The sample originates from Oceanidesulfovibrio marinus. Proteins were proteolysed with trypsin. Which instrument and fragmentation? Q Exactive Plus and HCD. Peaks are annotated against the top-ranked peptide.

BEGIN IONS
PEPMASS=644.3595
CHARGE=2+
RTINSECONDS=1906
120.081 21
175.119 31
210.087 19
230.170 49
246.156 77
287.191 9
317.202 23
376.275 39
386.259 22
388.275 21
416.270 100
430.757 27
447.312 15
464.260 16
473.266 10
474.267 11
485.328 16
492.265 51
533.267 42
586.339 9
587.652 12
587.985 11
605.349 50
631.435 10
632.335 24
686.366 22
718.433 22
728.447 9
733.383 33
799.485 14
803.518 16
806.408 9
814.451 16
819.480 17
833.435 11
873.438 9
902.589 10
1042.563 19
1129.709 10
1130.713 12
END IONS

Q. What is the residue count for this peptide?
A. 10 residues.

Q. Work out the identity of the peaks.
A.
m/z 175.12: y1
m/z 230.17: cleaved tag
m/z 246.16: y2
m/z 287.19: b1
m/z 474.27: y4
m/z 492.27: y9-H2O 2+
m/z 586.34: b4
m/z 814.45: b6
m/z 1042.56: b8

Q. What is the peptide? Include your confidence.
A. [TMT6plex]-GEAVLDLDAR 99%

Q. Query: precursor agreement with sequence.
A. Calculated m/z 644.3589 implies an error of +0.9 ppm.

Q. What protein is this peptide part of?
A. Efflux RND transporter permease subunit (E8L03_12225, A0ABX6NHL8), residues 880 to 889 (other genes whose proteins hold it: 1).

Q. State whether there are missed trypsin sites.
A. Zero missed sites.

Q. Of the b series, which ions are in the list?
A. b1, b4, b6 and b8.